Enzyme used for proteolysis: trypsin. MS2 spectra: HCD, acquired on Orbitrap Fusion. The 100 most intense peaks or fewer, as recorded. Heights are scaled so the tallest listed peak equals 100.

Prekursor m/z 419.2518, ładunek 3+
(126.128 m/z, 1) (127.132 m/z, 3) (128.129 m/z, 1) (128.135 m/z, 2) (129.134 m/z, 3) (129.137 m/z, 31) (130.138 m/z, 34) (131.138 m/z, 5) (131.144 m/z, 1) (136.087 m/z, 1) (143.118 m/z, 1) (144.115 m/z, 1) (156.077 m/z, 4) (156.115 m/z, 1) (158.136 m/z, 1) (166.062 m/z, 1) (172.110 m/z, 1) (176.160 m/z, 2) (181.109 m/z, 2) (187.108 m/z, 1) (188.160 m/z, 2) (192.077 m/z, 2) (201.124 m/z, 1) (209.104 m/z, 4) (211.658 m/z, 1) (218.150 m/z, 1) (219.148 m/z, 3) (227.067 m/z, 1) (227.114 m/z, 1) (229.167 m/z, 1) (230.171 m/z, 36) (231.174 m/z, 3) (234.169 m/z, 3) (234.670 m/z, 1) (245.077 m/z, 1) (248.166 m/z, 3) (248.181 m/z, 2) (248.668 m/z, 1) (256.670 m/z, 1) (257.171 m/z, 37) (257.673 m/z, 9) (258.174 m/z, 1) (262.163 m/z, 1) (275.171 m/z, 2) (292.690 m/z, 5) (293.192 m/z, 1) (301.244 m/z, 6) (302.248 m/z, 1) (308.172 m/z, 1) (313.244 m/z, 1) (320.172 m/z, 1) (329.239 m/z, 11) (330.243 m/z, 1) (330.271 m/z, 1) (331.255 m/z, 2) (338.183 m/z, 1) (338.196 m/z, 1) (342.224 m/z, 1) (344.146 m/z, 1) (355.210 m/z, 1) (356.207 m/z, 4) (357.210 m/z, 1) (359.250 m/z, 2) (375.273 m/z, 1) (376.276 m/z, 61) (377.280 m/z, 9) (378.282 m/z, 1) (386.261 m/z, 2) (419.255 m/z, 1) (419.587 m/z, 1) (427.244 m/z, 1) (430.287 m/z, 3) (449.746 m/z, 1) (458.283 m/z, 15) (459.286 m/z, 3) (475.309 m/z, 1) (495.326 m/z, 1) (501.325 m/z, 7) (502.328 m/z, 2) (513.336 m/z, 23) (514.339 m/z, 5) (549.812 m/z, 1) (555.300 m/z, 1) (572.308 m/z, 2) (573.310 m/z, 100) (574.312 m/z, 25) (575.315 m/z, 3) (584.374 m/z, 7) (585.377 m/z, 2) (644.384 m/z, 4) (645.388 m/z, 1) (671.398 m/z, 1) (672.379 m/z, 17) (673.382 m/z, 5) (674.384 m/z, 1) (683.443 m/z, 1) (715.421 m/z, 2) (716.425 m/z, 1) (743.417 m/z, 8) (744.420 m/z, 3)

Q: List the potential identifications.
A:
* (tmt)-VEDVAHK(tmt) (confident)

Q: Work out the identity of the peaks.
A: 126.128 = reporter; 127.132 = reporter; 128.129 = reporter; 128.135 = reporter; 129.134 = reporter; 129.137 = reporter; 130.138 = reporter; 131.138 = reporter; 131.144 = reporter; 181.109 = internal-AH-CO; 209.104 = internal-AH; 227.067 = internal-ED-H2O; 230.171 = whole tag; 231.174 = whole tag iso1; 245.077 = internal-ED; 257.171 = y(2)++; 257.673 = y(2)++ iso1; 258.174 = y(2)++ iso2; 292.690 = y(3)++; 293.192 = y(3)++ iso1; 301.244 = a(1); 302.248 = a(1) iso1; 308.172 = internal-VAH; 329.239 = b(1); 330.243 = b(1) iso1; 342.224 = y(4)++; 344.146 = internal-EDV; 359.250 = y(1)-NH3; 376.276 = y(1); 377.280 = y(1) iso1; 378.282 = y(1) iso2; 419.255 = p+++; 419.587 = p+++ iso1; 430.287 = a(2); 458.283 = b(2); 459.286 = b(2) iso1; 495.326 = y(2)-H2O; 513.336 = y(2); 514.339 = y(2) iso1; 555.300 = b(3)-H2O; 573.310 = b(3); 574.312 = b(3) iso1; 575.315 = b(3) iso2; 584.374 = y(3); 585.377 = y(3) iso1; 644.384 = a(4); 645.388 = a(4) iso1; 672.379 = b(4); 673.382 = b(4) iso1; 674.384 = b(4) iso2; 683.443 = y(4); 715.421 = a(5); 716.425 = a(5) iso1; 743.417 = b(5); 744.420 = b(5) iso1

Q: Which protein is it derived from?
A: GH20802p (Dmel\CG2233, Q9W3L4), residues 384 to 390.

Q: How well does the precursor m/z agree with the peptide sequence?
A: The m/z calculates to 419.2519, so the error is -0.2 ppm.